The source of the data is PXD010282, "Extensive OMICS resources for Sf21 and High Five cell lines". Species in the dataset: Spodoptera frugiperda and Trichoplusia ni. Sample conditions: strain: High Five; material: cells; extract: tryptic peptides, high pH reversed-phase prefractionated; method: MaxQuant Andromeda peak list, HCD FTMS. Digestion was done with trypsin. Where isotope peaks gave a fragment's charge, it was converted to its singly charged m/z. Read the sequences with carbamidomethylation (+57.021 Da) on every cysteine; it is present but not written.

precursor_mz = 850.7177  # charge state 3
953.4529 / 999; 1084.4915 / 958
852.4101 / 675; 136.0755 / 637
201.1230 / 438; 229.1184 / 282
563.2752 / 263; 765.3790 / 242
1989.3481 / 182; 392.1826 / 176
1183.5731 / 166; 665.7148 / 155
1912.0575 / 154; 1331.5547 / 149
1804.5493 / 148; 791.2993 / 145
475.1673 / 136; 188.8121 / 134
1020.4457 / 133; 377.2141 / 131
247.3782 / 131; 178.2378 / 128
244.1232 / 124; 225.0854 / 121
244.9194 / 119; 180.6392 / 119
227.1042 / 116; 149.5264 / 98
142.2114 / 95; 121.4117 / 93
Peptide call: DLYEGIDTEETTVMTSTTGETTR (90%)
Mods: none | Theoretical neutral mass: 2549.1327 Da | Error: -0.5 ppm | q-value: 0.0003 | From protein: Titin isoform X1 (LOC113495447, A0A7E5VNR1) | Protein's organism: Trichoplusia ni | Observed mass: 2549.131 Da | Stretches of unproven order: D1-L2, E4-T12, G19-E20, T21-R23
Annotation: [(136.0755, "Imm-Y"), (201.1230, "a2"), (229.1184, "b2"), (377.2141, "y3"), (392.1826, "b3"), (475.1673, "int DTEE"), (563.2752, "y5"), (765.3790, "y7"), (852.4101, "y8"), (953.4529, "y9"), (1084.4915, "y10"), (1183.5731, "y11")]